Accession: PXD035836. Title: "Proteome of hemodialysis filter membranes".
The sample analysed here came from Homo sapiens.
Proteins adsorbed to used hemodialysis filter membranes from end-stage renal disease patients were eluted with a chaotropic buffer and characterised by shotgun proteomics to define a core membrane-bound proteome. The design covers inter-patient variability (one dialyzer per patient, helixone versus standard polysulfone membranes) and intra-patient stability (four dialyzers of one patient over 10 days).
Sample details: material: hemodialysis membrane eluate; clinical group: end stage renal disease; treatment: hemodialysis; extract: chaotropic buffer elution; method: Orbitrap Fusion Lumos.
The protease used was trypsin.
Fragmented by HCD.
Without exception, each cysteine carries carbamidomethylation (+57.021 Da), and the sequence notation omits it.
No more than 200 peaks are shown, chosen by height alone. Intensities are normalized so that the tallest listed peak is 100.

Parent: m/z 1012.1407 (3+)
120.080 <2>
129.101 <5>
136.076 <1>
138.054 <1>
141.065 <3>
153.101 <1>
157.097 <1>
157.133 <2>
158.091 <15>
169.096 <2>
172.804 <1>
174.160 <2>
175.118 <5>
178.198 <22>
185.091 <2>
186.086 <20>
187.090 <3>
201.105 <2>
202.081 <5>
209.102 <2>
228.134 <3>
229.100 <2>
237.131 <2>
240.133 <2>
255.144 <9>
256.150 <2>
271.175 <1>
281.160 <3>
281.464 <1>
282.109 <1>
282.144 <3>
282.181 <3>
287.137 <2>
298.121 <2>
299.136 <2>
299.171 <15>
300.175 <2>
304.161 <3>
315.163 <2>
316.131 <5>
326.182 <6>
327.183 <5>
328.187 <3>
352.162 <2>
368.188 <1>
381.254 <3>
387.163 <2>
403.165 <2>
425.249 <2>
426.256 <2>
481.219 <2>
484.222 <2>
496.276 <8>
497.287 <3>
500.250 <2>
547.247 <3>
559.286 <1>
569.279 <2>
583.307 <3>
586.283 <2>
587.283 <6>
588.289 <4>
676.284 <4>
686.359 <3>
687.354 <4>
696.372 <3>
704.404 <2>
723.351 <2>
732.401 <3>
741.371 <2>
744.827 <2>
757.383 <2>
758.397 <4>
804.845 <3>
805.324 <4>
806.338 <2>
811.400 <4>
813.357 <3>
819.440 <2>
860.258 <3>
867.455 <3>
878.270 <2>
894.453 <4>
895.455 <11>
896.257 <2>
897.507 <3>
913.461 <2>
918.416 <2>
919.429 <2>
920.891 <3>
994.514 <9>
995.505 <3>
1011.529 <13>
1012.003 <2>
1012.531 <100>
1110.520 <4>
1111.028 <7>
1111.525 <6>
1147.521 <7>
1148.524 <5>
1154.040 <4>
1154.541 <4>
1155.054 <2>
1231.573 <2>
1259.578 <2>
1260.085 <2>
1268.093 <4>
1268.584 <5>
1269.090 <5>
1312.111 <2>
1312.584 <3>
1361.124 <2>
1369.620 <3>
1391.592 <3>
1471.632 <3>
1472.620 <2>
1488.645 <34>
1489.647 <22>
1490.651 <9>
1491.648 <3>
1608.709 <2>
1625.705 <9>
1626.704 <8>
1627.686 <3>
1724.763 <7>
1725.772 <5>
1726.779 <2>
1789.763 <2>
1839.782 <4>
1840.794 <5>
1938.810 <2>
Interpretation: NAINSPMSPALVDVHPEDTQLEENEER
Match confidence: confident
PTMs: none | Molecular formula: C126H200N36O49S | Theoretical neutral mass: 3033.3986 Da | Precursor mass error: +0.6 ppm | Backbone bonds with an ion: 17 of 26 | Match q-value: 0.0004 | Organism: Homo sapiens | Measured neutral mass: 3033.400 Da
Fragment matches: 157.097: SP-CO internal; 158.091: a(2); 169.096: PA internal; 175.118: y(1); 185.091: SP internal; 186.086: b(2); 187.090: b(2) iso1; 201.105: PM-CO internal; 202.081: NS internal; 228.134: IN internal; 229.100: PM internal; 271.175: a(3); 281.160: b(3)-H2O; 282.144: b(3)-NH3; 282.181: PAL internal; 287.137: y(2)-NH3; 298.121: SPM-H2O internal; 299.136: NSP internal; 299.171: b(3); 300.175: b(3) iso1; 304.161: y(2); 316.131: SPM internal; 328.187: LVD internal; 352.162: DVH internal; 403.165: y(6)^2; 484.222: PMSPA internal; 496.276: PALVD internal; 500.250: b(5); 547.247: y(4); 676.284: y(5); 744.827: y(12)^2; 804.845: y(13)-NH3^2; 805.324: y(6); 813.357: y(13)^2; 918.416: y(7); 1110.520: y(19)^2; 1111.028: y(19)^2 iso1; 1111.525: y(19)^2 iso2; 1147.521: y(9); 1148.524: y(9) iso1; 1154.040: y(20)^2; 1154.541: y(20)^2 iso1; 1259.578: y(22)-NH3^2; 1260.085: y(22)-NH3^2 iso1; 1268.093: y(22)^2; 1268.584: y(22)^2 iso1; 1269.090: y(22)^2 iso2; 1391.592: y(11); 1471.632: y(12)-NH3; 1488.645: y(12); 1489.647: y(12) iso1; 1490.651: y(12) iso2; 1491.648: y(12) iso3; 1625.705: y(13); 1626.704: y(13) iso1; 1724.763: y(14); 1725.772: y(14) iso1; 1726.779: y(14) iso2; 1839.782: y(15); 1840.794: y(15) iso1